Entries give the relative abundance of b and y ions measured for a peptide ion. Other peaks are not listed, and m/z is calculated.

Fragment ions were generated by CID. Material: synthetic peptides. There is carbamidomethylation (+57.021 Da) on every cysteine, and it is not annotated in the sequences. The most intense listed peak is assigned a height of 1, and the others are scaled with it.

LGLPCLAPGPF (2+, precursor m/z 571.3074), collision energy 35
171.113 / 0.01 b2
263.139 / 0.04 y2
284.197 / 0.03 b3
320.160 / 0.01 y3
381.250 / 0.01 b4
417.213 / 0.77 y4
488.250 / 1.00 y5
541.280 / 0.12 b5
601.334 / 0.09 y6
654.364 / 1.00 b6
725.401 / 0.90 b7
761.365 / 0.02 y7
822.454 / 0.01 b8
858.418 / 0.17 y8
879.476 / 0.02 b9
971.502 / 0.01 y9
976.528 / 0.01 b10
1028.523 / 0.01 y10

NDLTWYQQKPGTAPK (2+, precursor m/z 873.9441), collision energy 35
244.166 / 0.01 y2
315.203 / 0.11 y3
343.161 / 0.14 b3
413.743 / 0.02 y8(2+)
416.250 / 0.02 y4
444.209 / 0.13 b4
473.272 / 0.06 y5
559.304 / 0.04 y10(2+)
570.325 / 0.99 y6
630.288 / 0.08 b5
652.343 / 0.31 y11(2+)
666.323 / 0.04 b11(2+)
698.420 / 0.41 y7
702.867 / 0.25 y12(2+)
716.846 / 0.08 b12(2+)
752.365 / 0.03 b13(2+)
759.409 / 0.77 y13(2+)
793.352 / 0.15 b6
816.923 / 0.19 y14(2+)
826.478 / 0.27 y8
921.410 / 0.06 b7
954.537 / 0.49 y9
1049.469 / 0.17 b8
1117.600 / 1.00 y10
1177.564 / 0.26 b9
1274.616 / 0.09 b10
1303.679 / 0.45 y11
1331.638 / 0.03 b11
1404.727 / 0.20 y12
1432.686 / 0.07 b12
1503.723 / 0.31 b13
1600.775 / 0.02 b14

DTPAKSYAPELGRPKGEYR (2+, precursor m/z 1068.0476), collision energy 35
314.135 / 0.01 b3
338.182 / 0.03 y2
385.172 / 0.01 b4
467.225 / 0.01 y3
513.267 / 0.01 b5
524.246 / 0.01 y4
538.304 / 0.01 y9(2+)
587.293 / 0.01 b11(2+)
600.299 / 0.01 b6
651.352 / 0.01 y11(2+)
652.341 / 0.01 y5
686.870 / 0.01 y12(2+)
742.381 / 0.01 b14(2+)
749.394 / 0.05 y6
763.362 / 0.01 b7
768.402 / 0.01 y13(2+)
806.428 / 0.01 b15(2+)
811.918 / 0.02 y14(2+)
834.399 / 0.01 b8
875.965 / 0.01 y15(2+)
899.460 / 0.01 b17(2+)
905.495 / 0.01 y7
911.484 / 0.03 y16(2+)
960.010 / 0.08 y17(2+)
962.517 / 0.01 y8
980.992 / 0.04 b18(2+)
1010.534 / 1.00 y18(2+)
1075.601 / 0.02 y9
1173.579 / 0.01 b11
1204.643 / 0.01 y10
1230.600 / 0.01 b12
1301.696 / 0.02 y11
1372.733 / 0.01 y12
1386.701 / 0.02 b13
1483.754 / 0.01 b14
1535.797 / 0.01 y13
1611.849 / 0.01 b15
1622.828 / 0.01 y14
1668.870 / 0.01 b16
1750.923 / 0.01 y15
1797.913 / 0.03 b17
1821.961 / 0.01 y16
1919.013 / 0.01 y17
1960.976 / 0.01 b18

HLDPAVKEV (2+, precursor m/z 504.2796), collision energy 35
232.119 / 0.01 b4(2+)
247.129 / 0.08 y2
251.150 / 0.45 b2
267.637 / 0.01 b5(2+)
273.168 / 0.01 y5(2+)
317.171 / 0.01 b6(2+)
366.177 / 0.89 b3
375.224 / 0.33 y3
379.208 / 0.01 y7(2+)
381.219 / 0.07 b7(2+)
435.750 / 0.14 y8(2+)
445.740 / 0.97 b8(2+)
463.230 / 0.01 b4
474.292 / 0.06 y4
534.267 / 0.12 b5
545.329 / 0.01 y5
633.336 / 0.99 b6
642.382 / 1.00 y6
757.409 / 0.41 y7
761.430 / 0.47 b7
870.493 / 0.08 y8
890.473 / 0.02 b8

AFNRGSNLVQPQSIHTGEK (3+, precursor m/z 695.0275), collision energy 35
219.113 / 0.01 b2
245.132 / 0.01 b4(2+)
276.155 / 0.01 y2
286.145 / 0.01 y5(2+)
317.159 / 0.01 b6(2+)
333.156 / 0.02 b3
333.177 / 0.02 y3
374.180 / 0.03 b7(2+)
386.203 / 0.01 y7(2+)
430.722 / 0.17 b8(2+)
434.225 / 0.07 y4
450.233 / 0.04 y8(2+)
480.257 / 0.15 b9(2+)
489.257 / 0.03 b4
498.759 / 0.68 y9(2+)
544.286 / 0.14 b10(2+)
546.278 / 0.04 b5
562.788 / 0.12 y10(2+)
571.283 / 0.11 y5
592.812 / 0.07 b11(2+)
612.323 / 0.24 y11(2+)
633.310 / 0.12 b6
656.841 / 0.33 b12(2+)
684.367 / 0.27 y6
700.357 / 0.01 b13(2+)
747.353 / 0.09 b7
769.402 / 0.04 y14(2+)
771.400 / 0.17 y7
797.913 / 0.04 y15(2+)
825.429 / 0.14 b15(2+)
860.437 / 0.38 b8
875.953 / 0.04 b16(2+)
875.963 / 0.04 y16(2+)
899.458 / 0.08 y8
904.464 / 0.58 b17(2+)
932.985 / 0.05 y17(2+)
959.506 / 0.41 b9
968.985 / 0.09 b18(2+)
996.511 / 1.00 y9
1006.519 / 0.01 y18(2+)
1087.564 / 0.46 b10
1124.569 / 0.14 y10
1184.617 / 0.01 b11
1223.638 / 0.08 y11
1312.676 / 0.01 b12
1399.708 / 0.01 b13
1512.792 / 0.01 b14

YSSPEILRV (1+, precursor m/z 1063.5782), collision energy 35
338.135 / 0.03 b3
387.271 / 0.05 y3
435.187 / 0.01 b4
500.355 / 0.52 y4
564.230 / 0.08 b5
629.398 / 0.03 y5
677.314 / 0.07 b6
726.451 / 0.38 y6
790.398 / 0.07 b7
813.483 / 0.20 y7
900.515 / 0.07 y8
946.499 / 1.00 b8

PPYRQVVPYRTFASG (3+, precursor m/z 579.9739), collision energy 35
163.071 / 0.01 y2
195.113 / 0.01 b2
234.108 / 0.01 y3
257.642 / 0.01 b4(2+)
321.672 / 0.08 b5(2+)
358.176 / 0.06 b3
371.206 / 0.41 b6(2+)
381.177 / 0.01 y4
401.198 / 0.01 y7(2+)
420.740 / 1.00 b7(2+)
449.725 / 0.32 y8(2+)
482.225 / 0.01 y5
499.259 / 0.02 y9(2+)
514.277 / 0.04 b4
548.793 / 0.05 y10(2+)
550.798 / 0.01 b9(2+)
628.849 / 0.02 b10(2+)
638.326 / 0.02 y6
642.336 / 0.01 b5
679.372 / 0.01 b11(2+)
741.404 / 0.13 b6
752.907 / 0.05 b12(2+)
772.404 / 0.09 y13(2+)
788.425 / 0.32 b13(2+)
801.389 / 0.03 y7
820.931 / 0.76 y14(2+)
831.941 / 0.05 b14(2+)
840.473 / 0.17 b7
898.442 / 0.81 y8
937.525 / 0.01 b8
997.510 / 0.03 y9
1096.579 / 0.01 y10
1100.589 / 0.01 b9
1224.637 / 0.01 y11
1256.690 / 0.01 b10

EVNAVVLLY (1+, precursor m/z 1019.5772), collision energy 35
343.161 / 0.01 b3
408.249 / 0.01 y3
414.198 / 0.02 b4
507.318 / 0.01 y4
513.267 / 0.04 b5
606.386 / 0.01 y5
612.335 / 0.09 b6
677.423 / 0.01 y6
725.419 / 0.34 b7
791.466 / 0.01 y7
838.503 / 1.00 b8
890.535 / 0.01 y8